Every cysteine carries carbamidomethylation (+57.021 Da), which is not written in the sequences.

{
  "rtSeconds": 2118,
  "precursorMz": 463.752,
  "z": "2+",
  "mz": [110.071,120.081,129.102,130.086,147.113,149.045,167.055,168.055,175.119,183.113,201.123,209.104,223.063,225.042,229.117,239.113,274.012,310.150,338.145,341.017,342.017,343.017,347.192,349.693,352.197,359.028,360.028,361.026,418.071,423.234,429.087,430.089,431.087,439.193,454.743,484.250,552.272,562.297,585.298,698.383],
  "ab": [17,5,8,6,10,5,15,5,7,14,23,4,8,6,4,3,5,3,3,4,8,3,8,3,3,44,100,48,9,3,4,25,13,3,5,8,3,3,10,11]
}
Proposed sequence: EVLTHAEK (confidence 0.99)
Monoisotopic mass: 925.4869 Da
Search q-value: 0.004
Measured neutral mass: 925.489 Da
Fragment annotation:
mz,ion
201.123,a2
110.071,imm. H
698.383,y6
585.298,y5
147.113,y1
484.250,y4
129.102,y1-H2O
347.192,y3
130.086,y1-NH3
454.743,prec-H2O^2
229.117,b2
310.150,THA internal
439.193,THAE internal
349.693,y6^2
352.197,LTH internal
338.145,HAE internal
423.234,LTHA internal
562.297,b5-H2O

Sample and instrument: Digestion enzyme: trypsin. The fragmentation method was HCD, and the measurements were made on Q Exactive.